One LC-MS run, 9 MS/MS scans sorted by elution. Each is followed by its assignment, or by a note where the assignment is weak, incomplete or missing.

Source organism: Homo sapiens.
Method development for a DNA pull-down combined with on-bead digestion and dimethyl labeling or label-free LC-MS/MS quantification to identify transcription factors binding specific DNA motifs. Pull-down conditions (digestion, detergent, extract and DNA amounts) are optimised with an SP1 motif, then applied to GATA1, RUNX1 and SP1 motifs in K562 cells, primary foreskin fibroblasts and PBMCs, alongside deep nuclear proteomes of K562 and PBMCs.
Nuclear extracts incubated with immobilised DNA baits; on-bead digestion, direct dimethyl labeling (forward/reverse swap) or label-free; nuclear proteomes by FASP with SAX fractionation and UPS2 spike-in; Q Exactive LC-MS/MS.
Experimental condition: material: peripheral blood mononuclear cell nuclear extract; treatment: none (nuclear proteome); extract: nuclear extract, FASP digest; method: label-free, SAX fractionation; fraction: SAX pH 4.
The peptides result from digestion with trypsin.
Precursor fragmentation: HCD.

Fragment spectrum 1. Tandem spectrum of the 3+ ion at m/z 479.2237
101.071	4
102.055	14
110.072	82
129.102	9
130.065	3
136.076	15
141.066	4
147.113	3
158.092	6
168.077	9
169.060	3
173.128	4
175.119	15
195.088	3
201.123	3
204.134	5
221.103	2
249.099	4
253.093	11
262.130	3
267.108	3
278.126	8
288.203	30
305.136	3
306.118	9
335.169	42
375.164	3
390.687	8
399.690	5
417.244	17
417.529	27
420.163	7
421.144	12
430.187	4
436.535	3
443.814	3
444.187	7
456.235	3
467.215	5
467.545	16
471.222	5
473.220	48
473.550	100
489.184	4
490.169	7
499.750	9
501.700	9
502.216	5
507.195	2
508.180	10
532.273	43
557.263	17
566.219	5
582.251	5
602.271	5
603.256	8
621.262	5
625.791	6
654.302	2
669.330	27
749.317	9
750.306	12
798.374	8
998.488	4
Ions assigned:
- a1, 101.071
- imm(E), 102.055
- imm(H), 110.072
- a2, 158.092
- b2-H2O, 168.077
- b2-NH3, 169.060
- internal-SL-CO, 173.128
- y1, 175.119
- internal-GH, 195.088
- internal-SL, 201.123
- internal-EH-H2O, 249.099
- internal-HD, 253.093
- internal-EH, 267.108
- y2, 288.203
- b3-H2O, 305.136
- b3-NH3, 306.118
- y5++, 335.169
- b7-H2O++, 375.164
- y6-H2O++, 390.687
- y6++, 399.690
- y3, 417.244
- y10+++, 417.529
- b4-H2O, 420.163
- b4-NH3, 421.144
- y11+++, 436.535
- b8-NH3++, 444.187
- y7++, 456.235
- p-H2O+++, 473.220
- p-NH3+++, 473.550
- y8++, 499.750
- b9-NH3++, 501.700
- b5-H2O, 507.195
- b5-NH3, 508.180
- y4, 532.273
- y9++, 557.263
- b10-NH3++, 566.219
- b6-NH3, 621.262
- y10++, 625.791
- y11++, 654.302
- y5, 669.330
- b7-H2O, 749.317
- b7-NH3, 750.306
- y6, 798.374
- y8, 998.488
Peptide call: QGHDSLEHDELR (confidence 0.99)
Modified residues: none
Elemental formula: C58H90N20O23
Mass error: +0.3 ppm
Source protein: Transcription initiation factor TFIID subunit 7 (TAF7, Q15545)
Residues: 209-220

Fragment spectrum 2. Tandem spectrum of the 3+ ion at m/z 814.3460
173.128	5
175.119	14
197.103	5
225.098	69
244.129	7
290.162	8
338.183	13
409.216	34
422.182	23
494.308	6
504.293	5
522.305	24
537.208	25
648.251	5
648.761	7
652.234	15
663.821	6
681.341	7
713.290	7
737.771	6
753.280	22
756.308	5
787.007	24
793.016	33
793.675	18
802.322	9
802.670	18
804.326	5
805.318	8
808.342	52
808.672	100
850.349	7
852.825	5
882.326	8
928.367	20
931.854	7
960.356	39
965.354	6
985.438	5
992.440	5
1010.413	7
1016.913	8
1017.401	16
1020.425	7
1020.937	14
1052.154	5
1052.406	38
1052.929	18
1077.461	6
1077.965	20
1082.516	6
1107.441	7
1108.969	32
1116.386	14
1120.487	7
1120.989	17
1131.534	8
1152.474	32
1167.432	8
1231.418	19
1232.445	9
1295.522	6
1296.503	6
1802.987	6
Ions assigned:
- y1, 175.119
- a2, 197.103
- b2, 225.098
- internal-DK, 244.129
- b6++, 290.162
- b3, 338.183
- b4, 409.216
- y3, 422.182
- a5, 494.308
- b5-H2O, 504.293
- b5, 522.305
- y4, 537.208
- y5, 652.234
- y12++, 737.771
- y6, 753.280
- p-CH4SO+++, 793.016
- p-H2O+++, 808.342
- p-NH3+++, 808.672
- y14++, 852.825
- y7, 882.326
- y17-CH4SO++, 928.367
- y16++, 931.854
- y17++, 960.356
- b19++, 1010.413
- y18++, 1016.913
- y19-CH4SO++, 1020.425
- y19++, 1052.406
- b11, 1082.516
- y20++, 1108.969
- y9, 1116.386
- y21-CH4SO++, 1120.487
- y21-CH4SO++ iso1, 1120.989
- y21++, 1152.474
- y10, 1231.418
- y11-CH4SO, 1295.522
Peptide call: HSLALGSATEDKDSM(ox)ETDDC(cam)SR (confidence 0.99)
Modified residues: oxidation on M15 and carbamidomethylation on C20
Elemental formula: C94H153N29O43S2
Mass error: +1.8 ppm
Source protein: Nucleoporin NUP188 (NUP188, Q5SRE5)
Residues: 1251-1272

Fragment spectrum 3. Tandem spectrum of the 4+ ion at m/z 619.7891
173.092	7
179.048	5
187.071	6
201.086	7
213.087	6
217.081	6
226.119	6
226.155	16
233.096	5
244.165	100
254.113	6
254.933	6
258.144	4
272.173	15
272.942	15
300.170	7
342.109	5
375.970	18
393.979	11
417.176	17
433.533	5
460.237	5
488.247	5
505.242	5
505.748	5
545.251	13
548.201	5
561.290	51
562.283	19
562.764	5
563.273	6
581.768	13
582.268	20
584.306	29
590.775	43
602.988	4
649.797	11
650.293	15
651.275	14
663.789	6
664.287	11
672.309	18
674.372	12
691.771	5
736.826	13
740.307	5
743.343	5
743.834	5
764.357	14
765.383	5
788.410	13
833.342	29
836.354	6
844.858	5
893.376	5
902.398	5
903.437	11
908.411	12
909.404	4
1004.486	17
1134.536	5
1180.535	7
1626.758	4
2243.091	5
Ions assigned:
- internal-AD, 187.071
- internal-DP, 213.087
- internal-DT, 217.081
- b2, 226.155
- y2, 244.165
- y4, 460.237
- b9++, 505.242
- b9++ iso1, 505.748
- y5, 561.290
- b11-H2O++, 581.768
- b11-NH3++, 582.268
- b11++, 590.775
- b12-NH3++, 663.789
- b12++, 672.309
- y6, 674.372
- b13++, 736.826
- y7, 788.410
- b15-NH3++, 836.354
- b15++, 844.858
- b16-NH3++, 893.376
- y8, 903.437
- y9, 1004.486
- b11, 1180.535
Peptide call: KPLHADMDTNGYETDNLTTDPK (confidence 0.99)
Modified residues: none
Elemental formula: C104H162N28O40S
Mass error: +2.0 ppm
Source protein: Mesoderm induction early response protein 1 (MIER1, Q8N108)
Residues: 435-456

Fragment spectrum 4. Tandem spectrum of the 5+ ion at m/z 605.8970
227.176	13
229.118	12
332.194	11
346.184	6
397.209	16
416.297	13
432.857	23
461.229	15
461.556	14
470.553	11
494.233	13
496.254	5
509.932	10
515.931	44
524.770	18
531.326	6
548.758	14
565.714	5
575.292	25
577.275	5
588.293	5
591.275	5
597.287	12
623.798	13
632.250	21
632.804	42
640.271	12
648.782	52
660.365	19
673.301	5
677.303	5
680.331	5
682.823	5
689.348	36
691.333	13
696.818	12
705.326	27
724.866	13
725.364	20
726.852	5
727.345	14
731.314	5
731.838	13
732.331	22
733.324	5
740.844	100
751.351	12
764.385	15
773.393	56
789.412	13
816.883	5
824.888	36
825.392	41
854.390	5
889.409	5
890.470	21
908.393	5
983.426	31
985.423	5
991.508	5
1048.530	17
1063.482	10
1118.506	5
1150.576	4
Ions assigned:
- internal-DL, 229.118
- internal-DLAP, 397.209
- y3, 416.297
- b11+++, 432.857
- b12+++, 470.553
- b13+++, 494.233
- y8++, 496.254
- y14+++, 515.931
- y9++, 524.770
- y4, 531.326
- y10++, 575.292
- b10++, 591.275
- y11-H2O++, 623.798
- y11++, 632.804
- b11-NH3++, 640.271
- b11++, 648.782
- y5, 660.365
- y12++, 689.348
- b12-NH3++, 696.818
- b12++, 705.326
- y13++, 724.866
- y13++ iso1, 725.364
- b13-H2O++, 731.838
- b13-NH3++, 732.331
- b13++, 740.844
- y14-H2O++, 764.385
- y14++, 773.393
- y6, 789.412
- b15++, 824.888
- b15++ iso1, 825.392
- b8-H2O, 889.409
- y8, 991.508
- y9, 1048.530
Peptide call: KKDN(deam)GEFSHHDLAPALDTGTTEEDRLK (confidence 0.99)
Modified residues: deamidation on N4
Elemental formula: C128H201N37O48
Mass error: +2.0 ppm
Source protein: Nuclear pore complex protein Nup107 (NUP107, P57740)
Residues: 645-671

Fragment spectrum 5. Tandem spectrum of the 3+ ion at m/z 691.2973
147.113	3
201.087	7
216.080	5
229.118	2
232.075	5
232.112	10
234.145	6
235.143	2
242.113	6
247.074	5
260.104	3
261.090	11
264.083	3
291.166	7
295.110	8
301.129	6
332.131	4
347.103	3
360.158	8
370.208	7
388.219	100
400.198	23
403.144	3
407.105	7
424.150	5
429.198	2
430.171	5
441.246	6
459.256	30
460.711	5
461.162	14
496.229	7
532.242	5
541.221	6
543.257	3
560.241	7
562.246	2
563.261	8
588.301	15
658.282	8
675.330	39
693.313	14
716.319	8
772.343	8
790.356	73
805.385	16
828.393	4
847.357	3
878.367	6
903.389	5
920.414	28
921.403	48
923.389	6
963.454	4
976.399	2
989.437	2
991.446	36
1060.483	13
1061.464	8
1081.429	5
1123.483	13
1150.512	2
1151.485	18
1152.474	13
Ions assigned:
- y1, 147.113
- internal-EA, 201.087
- internal-ID, 229.118
- internal-AC(cam), 232.075
- y2, 234.145
- a2, 235.143
- internal-PGS, 242.113
- internal-MD, 247.074
- y3, 291.166
- internal-HY, 301.129
- internal-DAC(cam), 347.103
- y4-H2O, 370.208
- y4, 388.219
- b3, 400.198
- internal-DSEA, 403.144
- internal-C(cam)MD, 407.105
- internal-EIDA, 429.198
- internal-HYE, 430.171
- y5-H2O, 441.246
- y5, 459.256
- b7++, 460.711
- b8++, 496.229
- y10++, 541.221
- internal-HYEI, 543.257
- b4, 563.261
- y6, 588.301
- y7, 675.330
- y8-H2O, 772.343
- y8, 790.356
- b6, 805.385
- y9-H2O, 903.389
- b7, 920.414
- y9, 921.403
- a8, 963.454
- b8, 991.446
- y10, 1081.429
- a9, 1123.483
- b9, 1151.485
- y11, 1152.474
Peptide call: YVHYEIDAC(cam)MDSEAPGSK (confidence 0.99)
Modified residues: carbamidomethylation on C9
Elemental formula: C88H130N22O32S2
Mass error: +1.8 ppm
Source protein: N(6)-adenosine-methyltransferase catalytic subunit METTL3 (METTL3, Q86U44)
Residues: 328-345

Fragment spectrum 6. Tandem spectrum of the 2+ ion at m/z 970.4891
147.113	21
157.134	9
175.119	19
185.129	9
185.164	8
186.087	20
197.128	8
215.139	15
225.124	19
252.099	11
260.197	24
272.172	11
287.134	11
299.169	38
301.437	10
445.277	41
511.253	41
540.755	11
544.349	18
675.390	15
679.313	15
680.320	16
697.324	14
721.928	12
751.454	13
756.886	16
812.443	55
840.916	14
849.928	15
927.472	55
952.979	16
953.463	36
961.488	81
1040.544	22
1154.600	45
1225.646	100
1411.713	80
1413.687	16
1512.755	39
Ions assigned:
- y1, 147.113
- internal-GQ, 186.087
- a2, 215.139
- b2-H2O, 225.124
- y2, 260.197
- internal-GQT, 287.134
- internal-LGQ, 299.169
- y4, 445.277
- b5-H2O, 511.253
- y5, 544.349
- y6, 675.390
- b6-H2O, 697.324
- y13++, 756.886
- y7, 812.443
- y15-NH3++, 840.916
- y8, 927.472
- p-H2O++, 961.488
- y10, 1154.600
- y11, 1225.646
- y12, 1411.713
- y13, 1512.755
Peptide call: ELGQTWANLDHMVGQLK (confidence 0.99)
Modified residues: none
Elemental formula: C85H134N24O26S
Mass error: +0.8 ppm
Source protein: Nesprin-1 (SYNE1, Q8NF91)
Residues: 7106-7122

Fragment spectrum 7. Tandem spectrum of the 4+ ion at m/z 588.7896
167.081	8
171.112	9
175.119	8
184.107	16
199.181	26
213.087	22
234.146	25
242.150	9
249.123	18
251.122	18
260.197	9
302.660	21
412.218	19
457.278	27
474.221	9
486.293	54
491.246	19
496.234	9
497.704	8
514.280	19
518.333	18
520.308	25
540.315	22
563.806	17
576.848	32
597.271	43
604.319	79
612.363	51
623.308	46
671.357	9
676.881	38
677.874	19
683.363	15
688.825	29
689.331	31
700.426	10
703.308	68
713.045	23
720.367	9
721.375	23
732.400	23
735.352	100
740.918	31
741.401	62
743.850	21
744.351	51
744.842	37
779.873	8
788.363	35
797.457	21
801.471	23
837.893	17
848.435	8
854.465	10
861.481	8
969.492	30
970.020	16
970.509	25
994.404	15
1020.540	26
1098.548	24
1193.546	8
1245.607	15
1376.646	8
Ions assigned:
- y2, 234.146
- b5++, 302.660
- b4, 457.278
- y4-NH3, 474.221
- y4, 491.246
- b5-CH4SO, 540.315
- b5, 604.319
- y10++, 623.308
- b6-CH4SO, 671.357
- y11++, 688.825
- y11++ iso1, 689.331
- b6, 735.352
- y6, 741.401
- y12-H2O++, 743.850
- y12-NH3++, 744.351
- b7, 848.435
- y7, 854.465
- y8, 969.492
- y9, 1098.548
- y10, 1245.607
- y11, 1376.646
Peptide call: KQSLM(ox)MLQMFEDLHIQESK (confidence 0.80) or KQSLMM(ox)LQMFEDLHIQESK (confidence 0.20)
Same sequence; the site is what is uncertain.
Source protein: Multimerin-1 (MMRN1, Q13201)
Residues: 555-573

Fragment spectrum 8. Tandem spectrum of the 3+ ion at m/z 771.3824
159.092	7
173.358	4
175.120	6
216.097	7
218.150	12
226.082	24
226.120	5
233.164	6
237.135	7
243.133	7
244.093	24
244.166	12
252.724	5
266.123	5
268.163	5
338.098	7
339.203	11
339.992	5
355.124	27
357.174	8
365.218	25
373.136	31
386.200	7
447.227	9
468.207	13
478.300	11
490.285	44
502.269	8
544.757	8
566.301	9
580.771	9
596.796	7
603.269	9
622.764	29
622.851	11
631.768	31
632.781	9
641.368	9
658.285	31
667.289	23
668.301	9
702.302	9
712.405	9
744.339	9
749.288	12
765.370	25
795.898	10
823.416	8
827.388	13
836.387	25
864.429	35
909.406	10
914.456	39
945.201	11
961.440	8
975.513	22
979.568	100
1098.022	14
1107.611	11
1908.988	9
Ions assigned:
- imm(W), 159.092
- a2, 216.097
- y2, 218.150
- b2-H2O, 226.082
- internal-GAP, 226.120
- internal-VH, 237.135
- internal-EL, 243.133
- b2, 244.093
- internal-HGA, 266.123
- internal-PGI, 268.163
- internal-APGI, 339.203
- b3-H2O, 355.124
- internal-NEL, 357.174
- y3, 365.218
- b3, 373.136
- b4-H2O, 468.207
- y4, 478.300
- y9++, 490.285
- internal-PGIAY, 502.269
- b9++, 603.269
- b10-H2O++, 622.764
- y12++, 622.851
- b10++, 631.768
- y5, 641.368
- b11-H2O++, 658.285
- b11++, 667.289
- y6, 712.405
- b13++, 744.339
- p-H2O+++, 765.370
- y14++, 795.898
- b15-H2O++, 827.388
- b15++, 836.387
- y15++, 864.429
- b16-NH3++, 909.406
- y9, 979.568
- y11, 1107.611
Peptide call: ENELVHWC(cam)HGAPGIAYLFAK (confidence 0.99)
Modified residues: carbamidomethylation on C8
Elemental formula: C107H154N28O28S
Mass error: +2.0 ppm
Source protein: LanC-like protein 3 (LANCL3, Q6ZV70)
Residues: 287-306

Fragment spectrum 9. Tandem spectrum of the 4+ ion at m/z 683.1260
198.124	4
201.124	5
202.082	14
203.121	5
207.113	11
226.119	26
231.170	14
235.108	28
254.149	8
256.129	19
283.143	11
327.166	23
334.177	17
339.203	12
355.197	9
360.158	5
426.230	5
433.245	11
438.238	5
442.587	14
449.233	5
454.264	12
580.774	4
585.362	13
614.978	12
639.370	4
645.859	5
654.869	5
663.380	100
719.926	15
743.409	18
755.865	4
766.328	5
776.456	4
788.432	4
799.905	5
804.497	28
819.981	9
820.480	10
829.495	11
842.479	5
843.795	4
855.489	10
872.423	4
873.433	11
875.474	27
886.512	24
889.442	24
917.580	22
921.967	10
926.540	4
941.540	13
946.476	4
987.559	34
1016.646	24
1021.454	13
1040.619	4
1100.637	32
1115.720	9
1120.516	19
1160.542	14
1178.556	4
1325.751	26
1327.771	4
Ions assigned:
- internal-PQ-CO, 198.124
- internal-SL, 201.124
- b2, 202.082
- internal-FS-CO, 207.113
- internal-PQ, 226.119
- internal-FS, 235.108
- internal-LPQ, 339.203
- internal-DLM, 360.158
- y12+++, 442.587
- internal-KPDL, 454.264
- b11-H2O++, 580.774
- y12-NH3++, 654.869
- y12++, 663.380
- y13++, 719.926
- y14++, 776.456
- y15++, 819.981
- y15++ iso1, 820.480
- y7, 829.495
- y16++, 855.489
- b8-NH3, 872.423
- y8, 886.512
- b8, 889.442
- y9, 987.559
- y10, 1100.637
- b11-H2O, 1160.542
- b11, 1178.556
- y12, 1325.751
Peptide call: SNFSKPDLMASLLPQLTGAENVLKR (confidence 0.90)
Modified residues: none
Elemental formula: C120H201N33O37S
Mass error: +6.1 ppm
Source protein: Nck-associated protein 1-like (NCKAP1L, P55160)
Residues: 883-907